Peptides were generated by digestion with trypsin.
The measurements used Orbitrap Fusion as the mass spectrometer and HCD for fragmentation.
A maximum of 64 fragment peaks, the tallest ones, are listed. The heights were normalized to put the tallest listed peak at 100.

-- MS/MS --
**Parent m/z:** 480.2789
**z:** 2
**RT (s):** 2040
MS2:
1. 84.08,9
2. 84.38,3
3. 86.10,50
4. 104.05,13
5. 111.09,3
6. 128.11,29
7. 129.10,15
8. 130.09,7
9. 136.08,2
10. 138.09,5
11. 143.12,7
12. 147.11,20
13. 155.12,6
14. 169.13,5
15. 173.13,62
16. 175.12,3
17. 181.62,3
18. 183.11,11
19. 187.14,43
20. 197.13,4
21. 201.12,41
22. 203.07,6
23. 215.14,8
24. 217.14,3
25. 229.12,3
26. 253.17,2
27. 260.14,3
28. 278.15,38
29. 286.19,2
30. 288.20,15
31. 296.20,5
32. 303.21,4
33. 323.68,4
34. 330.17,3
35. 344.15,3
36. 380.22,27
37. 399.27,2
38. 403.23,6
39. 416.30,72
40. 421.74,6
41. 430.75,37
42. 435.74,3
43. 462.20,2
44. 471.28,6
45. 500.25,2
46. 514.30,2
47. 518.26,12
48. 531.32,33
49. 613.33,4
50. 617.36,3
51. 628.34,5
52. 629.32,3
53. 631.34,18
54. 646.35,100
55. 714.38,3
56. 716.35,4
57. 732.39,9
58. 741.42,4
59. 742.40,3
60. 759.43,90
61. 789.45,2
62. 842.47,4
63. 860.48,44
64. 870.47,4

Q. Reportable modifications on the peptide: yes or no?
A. No, none to report.

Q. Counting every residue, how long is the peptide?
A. It contains 8 residues.

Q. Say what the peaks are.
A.
147.11  y1
303.21  y2
416.30  y3
531.32  y4
646.35  y5
323.68  y5^2+
759.43  y6
380.22  y6^2+
860.48  y7
430.75  y7^2+
201.12  b2
129.10  y1-18
130.09  y1-17
286.19  y2-17
399.27  y3-17
514.30  y4-17
628.34  y5-18
629.32  y5-17
741.42  y6-18
842.47  y7-18
421.74  y7-18^2+
183.11  b2-18
296.20  b3-18
173.13  a2
471.28  precursor-18^2+
187.14  int TI-28
197.13  int TI-18
215.14  int TI
229.12  int ID
330.17  int TID
344.15  int IDD
500.25  int DDLR
84.08  imm. K-17
86.10  imm. L/I

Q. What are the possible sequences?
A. VTIDDLRK
Match confidence: 0.99

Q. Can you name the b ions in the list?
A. b2.